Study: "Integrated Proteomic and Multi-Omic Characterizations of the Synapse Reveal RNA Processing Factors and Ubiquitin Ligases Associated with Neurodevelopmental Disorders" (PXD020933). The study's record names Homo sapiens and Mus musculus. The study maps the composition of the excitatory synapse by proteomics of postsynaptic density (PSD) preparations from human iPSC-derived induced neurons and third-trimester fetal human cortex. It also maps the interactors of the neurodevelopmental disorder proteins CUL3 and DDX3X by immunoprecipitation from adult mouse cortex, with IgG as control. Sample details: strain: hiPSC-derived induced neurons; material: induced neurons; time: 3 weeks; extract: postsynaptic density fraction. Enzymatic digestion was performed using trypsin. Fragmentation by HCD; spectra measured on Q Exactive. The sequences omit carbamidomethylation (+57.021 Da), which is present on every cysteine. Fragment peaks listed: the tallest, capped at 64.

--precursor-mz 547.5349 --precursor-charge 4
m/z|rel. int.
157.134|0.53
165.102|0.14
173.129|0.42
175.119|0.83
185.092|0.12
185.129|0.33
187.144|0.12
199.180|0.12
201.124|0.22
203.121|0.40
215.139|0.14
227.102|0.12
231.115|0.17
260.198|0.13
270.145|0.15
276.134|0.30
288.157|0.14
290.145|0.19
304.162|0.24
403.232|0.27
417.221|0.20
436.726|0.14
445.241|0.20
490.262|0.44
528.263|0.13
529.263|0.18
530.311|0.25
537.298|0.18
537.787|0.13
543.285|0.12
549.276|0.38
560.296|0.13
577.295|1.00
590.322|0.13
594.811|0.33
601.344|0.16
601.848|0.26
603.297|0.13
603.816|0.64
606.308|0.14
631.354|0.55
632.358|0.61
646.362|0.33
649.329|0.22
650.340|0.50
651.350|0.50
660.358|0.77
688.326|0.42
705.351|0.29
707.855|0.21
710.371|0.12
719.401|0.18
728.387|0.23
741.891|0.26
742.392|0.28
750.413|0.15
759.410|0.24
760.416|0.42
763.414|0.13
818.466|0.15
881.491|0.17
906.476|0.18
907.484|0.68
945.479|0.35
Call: SSILQHERPASLYQSSIDR
Chance of being right: 0.99
PTMs: none | Formula: C93H151N29O32 | Calculated mass: 2186.1080 Da | Precursor mass error: +1.1 ppm | Share of listed intensity explained: 38% | Bonds covered: 10 of 18 | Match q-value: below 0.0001 | Protein match: Sorbin and SH3 domain-containing protein 2 (SORBS2, O94875) | Location: 220-238 | Protein's organism: Homo sapiens | Precursor neutral mass: 2186.110 Da
Interpreted peaks:
y5: 577.295
y1: 175.119
b12++: 660.358
b11++: 603.816
b12-H2O++: 651.350
y4: 490.262
y6-NH3: 688.326
b11-H2O++: 594.811
y6: 705.351
b13++ 13C: 742.392
y3: 403.232
b13++: 741.891
b6-NH3: 649.329
y2: 290.145
b3-H2O: 270.145
b3: 288.157
b10++: 560.296
parent-NH3++++: 543.285